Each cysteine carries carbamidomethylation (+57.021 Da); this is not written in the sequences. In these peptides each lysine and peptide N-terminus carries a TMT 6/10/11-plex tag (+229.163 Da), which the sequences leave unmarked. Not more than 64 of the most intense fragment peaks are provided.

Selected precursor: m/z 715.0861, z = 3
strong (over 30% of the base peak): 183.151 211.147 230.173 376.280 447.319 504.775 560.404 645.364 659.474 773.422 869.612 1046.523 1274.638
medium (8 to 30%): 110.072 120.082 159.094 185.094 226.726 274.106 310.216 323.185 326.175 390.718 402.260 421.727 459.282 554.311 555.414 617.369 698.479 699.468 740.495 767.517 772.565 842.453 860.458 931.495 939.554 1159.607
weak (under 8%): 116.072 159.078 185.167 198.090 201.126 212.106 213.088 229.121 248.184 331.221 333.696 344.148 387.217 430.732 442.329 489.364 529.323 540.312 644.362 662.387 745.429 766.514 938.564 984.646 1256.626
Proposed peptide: TAGWQSADLDPLVIAK (confidence 0.99)
PTMs: only the fixed ones
Chemical formula: C92[13C]8H161N21[15N]2O28
Calculated monoisotopic mass: 2142.2090 Da
Error: +12.8 ppm
Explained intensity: 74%
Termini: one end was not made by the enzyme
Order not fixed by the main ion series: none
Assigned peaks: 159.08 int. SA | 159.09 imm(W) | 183.15 int. PL-CO | 185.09 int. DP-CO | 201.13 int. DL-CO | 211.15 int. PL | 213.09 int. DP | 229.12 int. DL | 230.17 tag ion | 274.11 int. SAD | 310.22 int. PLV | 326.18 int. LDP | 331.22 b1 | 344.15 int. DLD | 376.28 y1 | 402.26 b2 | 447.32 y2 | 459.28 b3 | 560.40 y3 | 617.37 a4 | 645.36 b4 | 659.47 y4 | 745.43 a5 | 772.57 y5 | 773.42 b5 | 842.45 b6-H2O | 860.46 b6 | 869.61 y6 | 931.50 b7 | 984.65 y7 | 1046.52 b8 | 1159.61 b9 | 1256.63 b10-H2O | 1274.64 b10

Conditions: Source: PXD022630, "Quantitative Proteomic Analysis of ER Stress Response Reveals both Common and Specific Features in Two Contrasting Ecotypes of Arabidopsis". The origin of the sample is Arabidopsis thaliana. Enzyme used for proteolysis: trypsin. Spectra were recorded on Q Exactive using HCD fragmentation.